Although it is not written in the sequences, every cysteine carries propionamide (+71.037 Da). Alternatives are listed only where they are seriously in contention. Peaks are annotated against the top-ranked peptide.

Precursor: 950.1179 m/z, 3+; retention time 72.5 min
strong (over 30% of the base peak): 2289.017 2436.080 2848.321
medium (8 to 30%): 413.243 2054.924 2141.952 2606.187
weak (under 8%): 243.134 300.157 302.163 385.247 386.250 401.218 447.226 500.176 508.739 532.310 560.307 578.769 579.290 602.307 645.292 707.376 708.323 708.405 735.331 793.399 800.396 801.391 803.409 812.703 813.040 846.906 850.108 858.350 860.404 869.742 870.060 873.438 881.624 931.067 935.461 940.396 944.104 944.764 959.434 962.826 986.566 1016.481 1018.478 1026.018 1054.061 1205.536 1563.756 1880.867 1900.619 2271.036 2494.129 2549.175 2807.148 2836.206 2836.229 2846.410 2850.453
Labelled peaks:
| m/z | ion |
|---|---|
| 579.290 | y5+ |
| 1016.481 | y9+ |
| 508.739 | y9++ |
| 1563.756 | y14+ |
| 846.906 | y15++ |
| 1880.867 | y17+ |
| 2054.924 | y18+ |
| 2141.952 | y19+ |
| 2289.017 | y20+ |
| 2436.080 | y21+ |
| 2549.175 | y22+ |
| 2606.187 | y23+ |
| 243.134 | b2+ |
| 300.157 | b3+ |
| 413.243 | b4+ |
| 560.307 | b5+ |
| 707.376 | b6+ |
| 2271.036 | y20-H2O+ |
| 385.247 | a4+ |
| 532.310 | a5+ |
| 944.104 | precursor-H2O+++ |
| 2848.321 | precursor+ |
| 447.226 | int. EGIF |
Possible peptides:
- LEGIFFSCSTEFNTGKPPQDSPYGR | fairly confident, 90%
Chemical formula: C127H186N32O41S
Monoisotopic mass: 2847.3174 Da
Precursor error: +5.1 ppm
Protein match: Phytanoyl-CoA hydroxylase-interacting protein-like (PHYHIPL, Q96FC7)
Neutral mass: 2847.332 Da

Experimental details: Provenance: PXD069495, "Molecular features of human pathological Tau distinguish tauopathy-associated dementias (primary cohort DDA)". The sample is from Homo sapiens. Enzyme used for proteolysis: trypsin. Spectra from timsTOF Pro.